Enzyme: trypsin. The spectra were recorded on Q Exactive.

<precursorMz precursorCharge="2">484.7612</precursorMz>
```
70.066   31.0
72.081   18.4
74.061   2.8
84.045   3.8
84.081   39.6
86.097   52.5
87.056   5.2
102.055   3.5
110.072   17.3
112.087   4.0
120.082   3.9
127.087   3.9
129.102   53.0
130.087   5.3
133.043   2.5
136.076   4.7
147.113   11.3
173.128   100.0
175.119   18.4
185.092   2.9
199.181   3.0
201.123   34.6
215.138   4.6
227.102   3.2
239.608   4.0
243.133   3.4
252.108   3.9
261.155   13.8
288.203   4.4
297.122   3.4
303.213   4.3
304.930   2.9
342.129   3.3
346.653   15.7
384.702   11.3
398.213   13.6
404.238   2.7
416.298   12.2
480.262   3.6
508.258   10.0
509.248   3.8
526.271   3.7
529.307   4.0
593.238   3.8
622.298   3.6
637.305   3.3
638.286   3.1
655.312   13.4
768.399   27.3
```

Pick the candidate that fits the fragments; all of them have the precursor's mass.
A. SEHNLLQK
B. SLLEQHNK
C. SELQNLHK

Chosen: B (SLLEQHNK). b and y ions that find a matching peak: 1 for A, 8 for B and 1 for C.

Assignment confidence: 99%
Assigned peaks: 84.045 (Imm-E-18), 84.081 (Imm-K-17), 86.097 (Imm-L/I), 87.056 (Imm-N), 102.055 (Imm-E), 110.072 (Imm-H), 129.102 (y1-18), 130.087 (y1-17), 147.113 (y1), 173.128 (a2), 201.123 (b2), 215.138 (int. LE-28), 243.133 (int. LE), 252.108 (int. HN), 261.155 (y2), 384.702 (y6(2+)), 398.213 (y3), 508.258 (y4-18), 509.248 (y4-17), 526.271 (y4), 637.305 (y5-18), 638.286 (y5-17), 655.312 (y5), 768.399 (y6)